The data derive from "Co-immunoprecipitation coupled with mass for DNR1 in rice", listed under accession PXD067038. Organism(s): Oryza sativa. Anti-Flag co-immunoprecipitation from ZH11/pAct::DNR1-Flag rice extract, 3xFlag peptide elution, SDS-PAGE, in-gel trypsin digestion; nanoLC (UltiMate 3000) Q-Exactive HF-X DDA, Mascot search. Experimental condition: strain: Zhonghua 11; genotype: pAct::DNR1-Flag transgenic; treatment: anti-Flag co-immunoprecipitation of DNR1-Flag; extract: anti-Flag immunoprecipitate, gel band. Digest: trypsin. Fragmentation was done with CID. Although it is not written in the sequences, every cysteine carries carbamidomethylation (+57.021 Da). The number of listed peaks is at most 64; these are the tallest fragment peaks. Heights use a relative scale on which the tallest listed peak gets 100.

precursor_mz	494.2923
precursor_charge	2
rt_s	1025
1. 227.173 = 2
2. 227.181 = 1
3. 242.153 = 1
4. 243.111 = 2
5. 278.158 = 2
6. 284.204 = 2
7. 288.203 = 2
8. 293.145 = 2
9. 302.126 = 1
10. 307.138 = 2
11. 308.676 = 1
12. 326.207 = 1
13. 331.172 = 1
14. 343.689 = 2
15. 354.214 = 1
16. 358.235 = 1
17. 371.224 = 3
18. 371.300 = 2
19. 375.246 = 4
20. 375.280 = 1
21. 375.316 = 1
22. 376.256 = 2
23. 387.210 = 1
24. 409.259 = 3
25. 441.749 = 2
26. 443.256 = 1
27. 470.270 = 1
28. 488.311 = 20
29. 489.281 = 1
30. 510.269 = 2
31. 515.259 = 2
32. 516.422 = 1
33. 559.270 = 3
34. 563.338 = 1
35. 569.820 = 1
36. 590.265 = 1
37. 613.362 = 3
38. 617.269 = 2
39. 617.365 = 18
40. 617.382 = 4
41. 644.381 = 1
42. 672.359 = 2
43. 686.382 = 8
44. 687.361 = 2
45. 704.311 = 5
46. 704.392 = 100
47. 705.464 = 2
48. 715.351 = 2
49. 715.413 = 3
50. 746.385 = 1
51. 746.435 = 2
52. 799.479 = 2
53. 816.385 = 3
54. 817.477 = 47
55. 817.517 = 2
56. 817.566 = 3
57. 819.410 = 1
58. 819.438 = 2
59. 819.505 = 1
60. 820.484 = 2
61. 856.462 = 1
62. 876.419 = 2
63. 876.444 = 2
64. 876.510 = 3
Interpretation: GLISEILSR
Probability correct: 0.98
Mods: none; Elemental formula: C43H78N12O14; Matched intensity: 68%; Order taken from the database: G1-L2, L7-R9
Identified fragments:
mz,ion
488.31,y4+
617.37,y5+
704.39,y6+
817.48,y7+
371.22,b4+
613.36,b6+
686.38,y6-H2O+
687.36,y6-NH3+
343.69,y6-H2O++
799.48,y7-H2O+
227.17,internal-LI